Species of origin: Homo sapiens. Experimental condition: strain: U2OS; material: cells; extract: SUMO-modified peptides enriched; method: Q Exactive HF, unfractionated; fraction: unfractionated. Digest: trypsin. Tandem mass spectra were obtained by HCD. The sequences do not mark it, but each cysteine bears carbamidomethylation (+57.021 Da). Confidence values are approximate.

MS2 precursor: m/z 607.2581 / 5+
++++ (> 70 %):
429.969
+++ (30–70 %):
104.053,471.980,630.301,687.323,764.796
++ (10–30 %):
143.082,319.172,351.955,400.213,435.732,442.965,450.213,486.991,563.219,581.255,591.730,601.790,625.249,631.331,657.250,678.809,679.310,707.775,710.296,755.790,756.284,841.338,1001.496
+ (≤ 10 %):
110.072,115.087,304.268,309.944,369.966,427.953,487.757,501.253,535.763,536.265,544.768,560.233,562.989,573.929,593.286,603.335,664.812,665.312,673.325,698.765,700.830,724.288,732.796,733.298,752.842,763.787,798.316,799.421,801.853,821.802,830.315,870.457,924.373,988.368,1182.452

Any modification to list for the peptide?
Yes (oxidation on M21).

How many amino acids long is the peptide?
28 residues long.

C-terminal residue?
Arginine (R).

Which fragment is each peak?
319.17 [y3], 450.21 [y4], 581.26 [y5], 710.30 [y6], 841.34 [y7], 988.37 [y8], 563.22 [y9 2+], 1182.45 [y10], 591.73 [y10 2+], 657.25 [y11 2+], 707.78 [y12 2+], 764.80 [y13 2+], 830.32 [y14 2+], 143.08 [b2], 631.33 [b6], 799.42 [b8], 400.21 [b8 2+], 870.46 [b9], 435.73 [b9 2+], 1001.50 [b10], 501.25 [b10 2+], 544.77 [b11 2+], 601.79 [b12 2+], 630.30 [b13 2+], 687.32 [b14 2+], 752.84 [b15 2+], 573.93 [b17 3+], 924.37 [b26 3+], 625.25 [y11-CH4SO 2+], 698.77 [y12-H2O 2+], 732.80 [y13-CH4SO 2+], 755.79 [y13-H2O 2+], 756.28 [y13-NH3 2+], 798.32 [y14-CH4SO 2+], 821.80 [y14-NH3 2+], 535.76 [b11-H2O 2+], 678.81 [b14-NH3 2+], 115.09 [a2], 603.34 [a6], 104.05 [imm M], 110.07 [imm H], 536.27 [b11-H2O 2+ isotope], 679.31 [b14-NH3 2+ isotope], 733.30 [y13-CH4SO 2+ isotope]

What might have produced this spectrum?
AALTHHPAAMSNGNMNTMGHM(+15.99)MEMMGSR (0.95)

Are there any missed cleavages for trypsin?
The peptide contains none.

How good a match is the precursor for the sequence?
Error in ppm: +2.3 (calculated m/z 607.2567).